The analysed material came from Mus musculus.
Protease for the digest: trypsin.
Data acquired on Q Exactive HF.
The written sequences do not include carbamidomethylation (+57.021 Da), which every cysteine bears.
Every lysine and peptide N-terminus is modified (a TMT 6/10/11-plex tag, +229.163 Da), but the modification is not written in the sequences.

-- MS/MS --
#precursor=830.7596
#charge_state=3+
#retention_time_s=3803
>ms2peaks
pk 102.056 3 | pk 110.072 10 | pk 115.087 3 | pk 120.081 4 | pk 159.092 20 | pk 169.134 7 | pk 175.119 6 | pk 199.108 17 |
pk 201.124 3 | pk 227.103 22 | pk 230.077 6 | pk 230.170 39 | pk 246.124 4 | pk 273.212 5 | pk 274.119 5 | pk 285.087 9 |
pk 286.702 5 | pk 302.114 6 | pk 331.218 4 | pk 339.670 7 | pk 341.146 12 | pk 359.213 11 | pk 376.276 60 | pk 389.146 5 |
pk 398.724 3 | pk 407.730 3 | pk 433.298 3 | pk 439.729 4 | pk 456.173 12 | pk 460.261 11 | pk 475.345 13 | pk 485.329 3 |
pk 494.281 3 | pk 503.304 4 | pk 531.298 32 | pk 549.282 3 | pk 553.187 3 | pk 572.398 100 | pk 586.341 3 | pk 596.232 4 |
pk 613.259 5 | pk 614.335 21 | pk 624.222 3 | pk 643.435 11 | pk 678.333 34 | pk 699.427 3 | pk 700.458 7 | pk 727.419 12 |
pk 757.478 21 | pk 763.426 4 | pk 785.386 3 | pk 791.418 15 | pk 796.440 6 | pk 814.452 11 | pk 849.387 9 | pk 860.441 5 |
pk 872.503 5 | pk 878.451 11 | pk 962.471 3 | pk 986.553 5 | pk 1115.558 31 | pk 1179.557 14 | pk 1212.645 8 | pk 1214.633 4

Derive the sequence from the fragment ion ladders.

The neutral mass is 2489.257 Da for the 3+ precursor at m/z 830.7596.

y series | from C-terminus | start H2O + H+ (19.018):
y1 376.276: +357.258 = K(+229.16)
y2 475.345: +99.069 = V
y3 572.398: +97.053 = P
y4 643.435: +71.037 = A
y5 700.458: +57.023 = G
y6 757.478: +57.020 = G
y7 872.503: +115.025 = D
y8 986.553: +114.050 = N
y10 1212.645: +226.092 = a gap that could be E + P
Mass difference, last y ion to MH+: 1277.62 = a gap that this step does not resolve

The b series is read from the N-terminus and starts from a proton (1.007):
b1 359.213: +358.206 = E with the terminal +229.16
b2 460.261: +101.048 = T
b3 531.298: +71.037 = A
b4 678.333: +147.035 = M(+15.99)
b5 791.418: +113.085 = L/I
b6 878.451: +87.033 = S
b8 1179.557: +301.106 = a gap that could be D + W

Across the two ladders, b 1179.557 to the complement of y 1212.645: 99.07 = V

Putting the steps together: ETAM[Oxidation]LS(301.106 Da)V(226.092 Da)NDGGAPVK. This is not a full sequence. Each L may be isoleucine.

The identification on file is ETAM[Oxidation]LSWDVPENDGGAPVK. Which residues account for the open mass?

Gap 301.106 -> WD (301.106)
Gap 226.092 -> PE (226.095)
Calculated mass 2489.251 Da; observed 2489.257 Da.

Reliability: almost certain, 99%
Peak labels: 376.28 [y1], 475.35 [y2], 572.40 [y3], 286.70 [y3 2+], 643.44 [y4], 700.46 [y5], 757.48 [y6], 872.50 [y7], 986.55 [y8], 1212.65 [y10], 359.21 [b1], 460.26 [b2], 531.30 [b3], 678.33 [b4], 791.42 [b5], 878.45 [b6], 1179.56 [b8], 614.34 [b4-CH4SO], 727.42 [b5-CH4SO], 814.45 [b6-CH4SO], 860.44 [b6-H2O], 1115.56 [b8-CH4SO], 1214.63 [b9-CH4SO], 331.22 [a1], 503.30 [a3], 763.43 [a5], 199.11 [int(PE-CO)], 201.12 [int(LS)], 227.10 [int(PE)], 230.08 [int(ND)], 246.12 [int(SW-CO)], 274.12 [int(SW)], 302.11 [int(WD)], 341.15 [int(PEN)], 389.15 [int(SWD)], 456.17 [int(PEND)], 102.06 [immonium E], 159.09 [immonium W], 230.17 [intact tag]